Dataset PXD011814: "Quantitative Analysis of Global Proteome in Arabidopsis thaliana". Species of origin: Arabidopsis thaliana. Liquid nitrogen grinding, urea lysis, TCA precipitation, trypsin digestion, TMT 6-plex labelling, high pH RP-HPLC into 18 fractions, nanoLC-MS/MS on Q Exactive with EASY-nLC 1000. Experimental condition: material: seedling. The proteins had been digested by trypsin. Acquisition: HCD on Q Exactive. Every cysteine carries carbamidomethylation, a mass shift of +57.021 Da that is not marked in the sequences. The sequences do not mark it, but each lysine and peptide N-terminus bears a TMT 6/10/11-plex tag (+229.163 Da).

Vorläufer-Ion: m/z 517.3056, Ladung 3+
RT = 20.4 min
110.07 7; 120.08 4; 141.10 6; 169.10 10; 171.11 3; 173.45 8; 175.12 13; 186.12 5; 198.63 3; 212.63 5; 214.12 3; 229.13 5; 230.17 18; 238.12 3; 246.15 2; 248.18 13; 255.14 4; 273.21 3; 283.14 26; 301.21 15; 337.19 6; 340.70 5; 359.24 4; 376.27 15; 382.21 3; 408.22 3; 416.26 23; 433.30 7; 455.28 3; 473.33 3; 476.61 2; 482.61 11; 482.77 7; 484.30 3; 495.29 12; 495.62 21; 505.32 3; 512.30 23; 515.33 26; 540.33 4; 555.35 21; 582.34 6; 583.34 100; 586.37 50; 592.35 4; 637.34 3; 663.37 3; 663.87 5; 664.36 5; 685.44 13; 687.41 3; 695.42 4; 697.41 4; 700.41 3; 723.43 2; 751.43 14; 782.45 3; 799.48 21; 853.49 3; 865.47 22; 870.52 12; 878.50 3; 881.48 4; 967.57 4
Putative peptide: APGGAPANVAVGIAR (99%)
Calculated mass: 1548.8939 Da
Precursor mass error: +0.7 ppm
Explained intensity: 70%
Residues whose order the peaks leave open: P2-G3
Fragment annotation:
110.07 7 "?"; 120.08 4 "?"; 141.10 6 "AP-28 internal"; 169.10 10 "AP internal"; 171.11 3 "VA internal"; 173.45 8 "?"; 175.12 13 "y1"; 186.12 5 "NV-28 internal"; 198.63 3 "?"; 212.63 5 "?"; 214.12 3 "NV internal"; 229.13 5 "y2-17"; 230.17 18 "cleaved tag"; 238.12 3 "?"; 246.15 2 "y2"; 248.18 13 "?"; 255.14 4 "?"; 273.21 3 "a1"; 283.14 26 "PAN internal"; 301.21 15 "b1"; 337.19 6 "?"; 340.70 5 "?"; 359.24 4 "y3"; 376.27 15 "?"; 382.21 3 "PANV internal"; 408.22 3 "?"; 416.26 23 "y4"; 433.30 7 "?"; 455.28 3 "b3"; 473.33 3 "?"; 476.61 2 "?"; 482.61 11 "?"; 482.77 7 "?"; 484.30 3 "?"; 495.29 12 "?"; 495.62 21 "?"; 505.32 3 "?"; 512.30 23 "b4"; 515.33 26 "y5"; 540.33 4 "?"; 555.35 21 "a5"; 582.34 6 "?"; 583.34 100 "b5"; 586.37 50 "y6"; 592.35 4 "?"; 637.34 3 "?"; 663.37 3 "?"; 663.87 5 "?"; 664.36 5 "?"; 685.44 13 "y7"; 687.41 3 "?"; 695.42 4 "?"; 697.41 4 "?"; 700.41 3 "?"; 723.43 2 "a7"; 751.43 14 "b7"; 782.45 3 "y8-17"; 799.48 21 "y8"; 853.49 3 "y9-17"; 865.47 22 "b8"; 870.52 12 "y9"; 878.50 3 "?"; 881.48 4 "?"; 967.57 4 "y10"